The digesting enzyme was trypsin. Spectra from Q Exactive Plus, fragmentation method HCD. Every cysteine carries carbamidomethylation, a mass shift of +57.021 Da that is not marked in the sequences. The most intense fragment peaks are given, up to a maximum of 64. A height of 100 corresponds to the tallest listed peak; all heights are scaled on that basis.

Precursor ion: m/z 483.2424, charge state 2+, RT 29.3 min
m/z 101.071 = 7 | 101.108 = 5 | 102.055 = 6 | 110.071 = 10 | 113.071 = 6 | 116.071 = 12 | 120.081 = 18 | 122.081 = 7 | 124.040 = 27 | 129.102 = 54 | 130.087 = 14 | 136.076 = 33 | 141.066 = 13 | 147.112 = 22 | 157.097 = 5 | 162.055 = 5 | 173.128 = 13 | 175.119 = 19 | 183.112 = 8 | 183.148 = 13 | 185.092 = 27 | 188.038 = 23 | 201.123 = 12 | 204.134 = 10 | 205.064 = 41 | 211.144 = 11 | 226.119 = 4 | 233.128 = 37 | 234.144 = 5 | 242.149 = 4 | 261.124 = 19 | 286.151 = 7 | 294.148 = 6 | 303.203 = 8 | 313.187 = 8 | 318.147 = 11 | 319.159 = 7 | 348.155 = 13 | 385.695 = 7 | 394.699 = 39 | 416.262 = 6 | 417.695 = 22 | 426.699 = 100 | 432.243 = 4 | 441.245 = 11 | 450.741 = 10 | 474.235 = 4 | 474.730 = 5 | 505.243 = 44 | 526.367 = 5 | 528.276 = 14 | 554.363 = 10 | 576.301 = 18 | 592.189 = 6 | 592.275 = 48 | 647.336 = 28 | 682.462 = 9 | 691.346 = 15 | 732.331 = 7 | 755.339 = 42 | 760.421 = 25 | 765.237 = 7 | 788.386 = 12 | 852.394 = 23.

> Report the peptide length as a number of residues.
It contains 8 residues.

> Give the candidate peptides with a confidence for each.
IPYSPNM[Oxidation]K
Match confidence: 0.99

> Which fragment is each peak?
147.112: y1+
294.148: y2+
505.243: y4+
592.275: y5+
755.339: y6+
852.394: y7+
426.699: y7++
211.144: b2+
129.102: y1-H2O+
130.087: y1-NH3+
441.245: y4-CH4SO+
528.276: y5-CH4SO+
394.699: y7-CH4SO++
417.695: y7-H2O++
183.148: a2+
474.235: p-H2O++
474.730: p-NH3++
348.155: internal-PYS
101.108: imm. K
136.076: imm. Y

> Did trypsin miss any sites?
Count: 0.

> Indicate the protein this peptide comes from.
NADH-cytochrome b5 reductase (Mp_6g05680, A0AAF6BNX1), residues 246 to 253 (other genes whose proteins hold it: 1).

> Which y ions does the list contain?
y1, y2, y4, y5, y6 and y7.

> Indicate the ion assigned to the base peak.
m/z 426.699, ion y7++, the last 7 residues (PYSPNMK), charge 2+.